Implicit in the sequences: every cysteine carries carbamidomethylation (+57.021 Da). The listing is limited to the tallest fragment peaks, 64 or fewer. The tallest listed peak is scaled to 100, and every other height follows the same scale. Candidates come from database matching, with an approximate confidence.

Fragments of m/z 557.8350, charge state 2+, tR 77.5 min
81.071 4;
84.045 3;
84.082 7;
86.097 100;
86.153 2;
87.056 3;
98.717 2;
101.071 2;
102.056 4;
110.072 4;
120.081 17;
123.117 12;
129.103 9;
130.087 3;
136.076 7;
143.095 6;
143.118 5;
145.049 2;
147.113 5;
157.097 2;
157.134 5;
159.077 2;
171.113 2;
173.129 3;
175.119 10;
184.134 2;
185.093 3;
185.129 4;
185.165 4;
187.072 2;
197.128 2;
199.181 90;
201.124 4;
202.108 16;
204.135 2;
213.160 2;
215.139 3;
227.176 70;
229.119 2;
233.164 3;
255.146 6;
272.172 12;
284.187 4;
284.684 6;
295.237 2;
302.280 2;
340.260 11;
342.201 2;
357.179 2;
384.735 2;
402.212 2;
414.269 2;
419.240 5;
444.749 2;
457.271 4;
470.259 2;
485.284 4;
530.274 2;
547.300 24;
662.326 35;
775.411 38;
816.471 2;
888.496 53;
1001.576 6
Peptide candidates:
1. LLLLDQFPR: high, 99%
Formula: C53H87N13O13
Cleavages seen: 8 of 8
Protein match: Transmembrane protein (Esi_0294_0033, D7FVL0)
Position in protein: 91-99
Precursor neutral mass: 1113.655 Da
Stretches of unproven order: none
Labelled peaks: Q-NH3 immonium at 84.045, L/I immonium at 86.097, Q immonium at 101.071, F immonium at 120.081, y1+ at 175.119, a2+ at 199.181, int(LD-CO) at 201.124, b2+ at 227.176, int(LD) at 229.119, y2-NH3+ at 255.146, y2+ at 272.172, b3+ at 340.260, int(LLD) at 342.201, int(LDQ) at 357.179, y3-NH3+ at 402.212, y3+ at 419.240, y7++ at 444.749, int(LLDQ) at 470.259, y4-NH3+ at 530.274, y4+ at 547.300, y5+ at 662.326, y6+ at 775.411, y7+ at 888.496, y8+ at 1001.576

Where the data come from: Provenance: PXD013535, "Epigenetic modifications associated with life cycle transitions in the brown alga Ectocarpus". The specimen is from Ectocarpus siliculosus. The sample: strain: Ec32; material: histones from isolated nuclei; extract: acid-extracted histones, SDS-PAGE gel band, protease digest. Proteolysis was carried out with trypsin. Instrument: Q Exactive HF-X (fragmentation by HCD).